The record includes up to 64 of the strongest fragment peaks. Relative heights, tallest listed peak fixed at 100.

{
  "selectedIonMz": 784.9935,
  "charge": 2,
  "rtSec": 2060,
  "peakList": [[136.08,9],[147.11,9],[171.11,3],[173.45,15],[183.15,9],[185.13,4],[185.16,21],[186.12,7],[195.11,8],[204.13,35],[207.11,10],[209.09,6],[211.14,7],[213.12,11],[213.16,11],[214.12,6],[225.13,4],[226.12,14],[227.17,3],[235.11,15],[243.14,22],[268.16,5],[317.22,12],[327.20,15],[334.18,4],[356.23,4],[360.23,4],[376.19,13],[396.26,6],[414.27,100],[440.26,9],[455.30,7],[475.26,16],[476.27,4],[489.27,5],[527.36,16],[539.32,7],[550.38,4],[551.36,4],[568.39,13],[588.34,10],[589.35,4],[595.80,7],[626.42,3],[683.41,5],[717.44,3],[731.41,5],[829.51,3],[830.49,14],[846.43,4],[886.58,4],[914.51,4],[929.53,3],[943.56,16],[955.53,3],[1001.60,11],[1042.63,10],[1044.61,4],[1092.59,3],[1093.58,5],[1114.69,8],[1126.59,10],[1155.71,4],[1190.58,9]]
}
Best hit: LVNKIDFLVIPLGK
Estimated confidence: very high, 99%
Lower-ranked matches: -
Chemical formula: C76H129N17O18
Error: +1.5 ppm
Intensity explained: 68%
Backbone bonds with an ion: 12 of 13
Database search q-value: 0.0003
Protein: 8-amino-7-oxononanoate synthase (bioF, D5RDM5)
Protein positions: 213-226
Species: Fusobacterium nucleatum
Order taken from the database: L1-V2
Peak assignments: 147.11 [y1], 204.13 [y2], 317.22 [y3], 414.27 [y4], 527.36 [y5], 626.42 [y6], 886.58 [y8], 1001.60 [y9], 1114.69 [y10], 213.16 [b2], 327.20 [b3], 455.30 [b4], 568.39 [b5], 683.41 [b6], 830.49 [b7], 943.56 [b8], 1042.63 [b9], 1155.71 [b10], 186.12 [y2-H2O], 396.26 [y4-H2O], 550.38 [b5-H2O], 551.36 [b5-NH3], 185.16 [a2], 171.11 [internal LG], 183.15 [internal IP-CO], 211.14 [internal IP], 214.12 [internal VN], 243.14 [internal NK], 268.16 [internal PLG], 356.23 [internal NKI], 376.19 [internal IDF], 475.26 [internal DFLV], 489.27 [internal IDFL]

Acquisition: The sample was prepared from Fusobacterium nucleatum subsp. nucleatum ATCC 23726. Conditions of this sample: strain: ATCC 23726. Cleaved with trypsin. The mass spectrometer used was Orbitrap Fusion, with HCD as the fragmentation method.